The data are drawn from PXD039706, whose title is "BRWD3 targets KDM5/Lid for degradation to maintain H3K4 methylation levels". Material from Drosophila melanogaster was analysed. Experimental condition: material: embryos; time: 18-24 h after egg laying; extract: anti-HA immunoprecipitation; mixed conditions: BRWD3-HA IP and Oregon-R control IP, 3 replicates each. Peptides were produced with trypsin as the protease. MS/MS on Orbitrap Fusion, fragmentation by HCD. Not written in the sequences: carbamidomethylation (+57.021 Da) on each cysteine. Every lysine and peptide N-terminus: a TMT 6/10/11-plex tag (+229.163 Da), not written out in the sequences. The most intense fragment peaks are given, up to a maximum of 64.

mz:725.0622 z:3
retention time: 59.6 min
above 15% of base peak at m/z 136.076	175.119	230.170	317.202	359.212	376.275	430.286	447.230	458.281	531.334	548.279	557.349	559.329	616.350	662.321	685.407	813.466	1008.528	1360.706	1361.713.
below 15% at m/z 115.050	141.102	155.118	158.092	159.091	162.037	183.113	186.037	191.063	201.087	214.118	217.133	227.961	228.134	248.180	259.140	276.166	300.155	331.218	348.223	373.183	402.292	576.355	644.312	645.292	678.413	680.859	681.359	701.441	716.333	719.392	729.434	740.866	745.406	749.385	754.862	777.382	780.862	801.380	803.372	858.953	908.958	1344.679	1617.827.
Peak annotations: 376.275 (y1) | 348.223 (y3++) | 1360.706 (y8) | 680.859 (y8++) | 359.212 (b1) | 458.281 (b2) | 557.349 (b3) | 685.407 (b4) | 813.466 (b5) | 678.413 (y3-NH3) | 331.218 (a1) | 430.286 (a2) | 373.183 (internal-QPF) | 136.076 (imm Y) | 230.170 (intact tag) | 681.359 (y8++ 13C) | 1361.713 (y8 13C)
Peptide matches:
* EVVQQPFYEEYRK, probability 0.99
Elemental formula: C95[13C]8H155N21[15N]2O28
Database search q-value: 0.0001
Protein: Origin recognition complex subunit 3 (Orc3, Q9Y1B4)
Position in protein: 43-55
Protein's organism: Drosophila melanogaster
Neutral mass: 2172.165 Da
Order not shown by the fragments: P6-E10, Y11-R12